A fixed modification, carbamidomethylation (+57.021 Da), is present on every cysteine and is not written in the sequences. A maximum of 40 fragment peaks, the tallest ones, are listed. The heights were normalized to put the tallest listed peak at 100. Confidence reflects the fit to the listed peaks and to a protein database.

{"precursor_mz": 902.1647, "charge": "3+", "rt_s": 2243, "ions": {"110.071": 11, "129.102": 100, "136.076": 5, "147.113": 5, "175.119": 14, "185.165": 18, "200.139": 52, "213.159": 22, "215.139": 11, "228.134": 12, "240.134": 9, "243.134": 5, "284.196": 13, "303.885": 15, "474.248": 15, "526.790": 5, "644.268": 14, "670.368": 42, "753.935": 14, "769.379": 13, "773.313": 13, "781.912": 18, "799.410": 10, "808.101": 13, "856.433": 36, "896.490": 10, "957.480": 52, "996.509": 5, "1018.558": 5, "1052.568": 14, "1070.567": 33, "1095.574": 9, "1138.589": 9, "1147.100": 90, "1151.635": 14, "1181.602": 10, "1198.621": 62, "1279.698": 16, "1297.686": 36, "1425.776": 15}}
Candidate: VLAKPQNTAEVQKVQLTGEPVPMAR
Chance of being right: 99%
PTMs: none
Molecular formula: C118H202N34O36S
Precursor error: -0.7 ppm
Matched intensity: 72%
Cleavages seen: 15 of 24
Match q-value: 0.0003
Taxon: Homo sapiens
Precursor neutral mass: 2703.472 Da
Order not fixed by the main ion series: V1-L2, P5-E10, P20-V21, P22-A24
Annotated peaks: 175.119 (y1), 185.165 (a2), 200.139 (AK internal), 213.159 (b2), 215.139 (LT internal), 228.134 (VQ internal), 284.196 (b3), 474.248 (y4), 526.790 (b10++), 670.368 (y6), 753.935 (b14++), 799.410 (y7), 856.433 (y8), 896.490 (p-NH3+++), 957.480 (y9), 1052.568 (b10), 1070.567 (y10), 1138.589 (y21-NH3++), 1147.100 (y21++), 1151.635 (b11), 1181.602 (y11-NH3), 1198.621 (y11), 1279.698 (b12), 1297.686 (y12), 1425.776 (y13)

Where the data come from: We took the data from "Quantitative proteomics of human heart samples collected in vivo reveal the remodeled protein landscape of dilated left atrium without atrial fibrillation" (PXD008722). Sample organism: Homo sapiens. Experimental condition: material: right atrium biopsy; clinical group: mitral valve regurgitation; fraction: 10. Protease: trypsin. The spectra come from Q Exactive, and fragmentation was by HCD.